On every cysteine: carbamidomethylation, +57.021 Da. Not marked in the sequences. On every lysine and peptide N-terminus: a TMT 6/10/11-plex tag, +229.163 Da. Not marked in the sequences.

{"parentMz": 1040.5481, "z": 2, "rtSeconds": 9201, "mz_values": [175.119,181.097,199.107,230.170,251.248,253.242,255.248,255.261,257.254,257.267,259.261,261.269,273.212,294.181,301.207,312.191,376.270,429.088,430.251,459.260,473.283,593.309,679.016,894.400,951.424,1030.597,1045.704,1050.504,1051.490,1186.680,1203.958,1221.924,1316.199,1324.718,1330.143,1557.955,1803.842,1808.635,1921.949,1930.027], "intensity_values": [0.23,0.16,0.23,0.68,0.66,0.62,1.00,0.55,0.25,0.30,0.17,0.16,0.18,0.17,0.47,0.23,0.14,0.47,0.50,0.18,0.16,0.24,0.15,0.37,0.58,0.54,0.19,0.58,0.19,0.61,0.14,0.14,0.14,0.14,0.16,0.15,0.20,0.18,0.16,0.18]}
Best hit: AEYEGDGVPTIFVAVAGR
Chance of being right: 90%
Modifications: only the fixed ones
Molecular formula: C91[13C]4H147N22[15N]O29
Intensity explained: 46%
Bond coverage: 8 of 17
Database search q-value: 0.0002
Source protein: PurE domain-containing protein (A0A3Q2CUQ0)
Taxon: Cyprinodon variegatus
Marked peaks:
| m/z | ion |
|---|---|
| 175.12 | y1 |
| 230.17 | intact tag |
| 273.21 | a1 |
| 294.18 | internal PTI-18 |
| 301.21 | b1 |
| 312.19 | internal PTI |
| 430.25 | b2 |
| 459.26 | internal PTIF |
| 473.28 | y5 |
| 593.31 | b3 |
| 894.40 | b6 |
| 951.42 | b7 |
| 1030.60 | y10 |
| 1050.50 | b8 |
| 1186.68 | y12 |

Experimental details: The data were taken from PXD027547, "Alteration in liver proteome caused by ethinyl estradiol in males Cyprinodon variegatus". organism=Cyprinodon variegatus. The sample: run type: fraction series; material: liver; sex: male; TMT mix: 5 ethinyl estradiol 100 ng/L pools and 5 solvent control (DMSO) pools; time: 7 days exposure. The sample was digested using trypsin. Which instrument? LTQ Orbitrap Elite.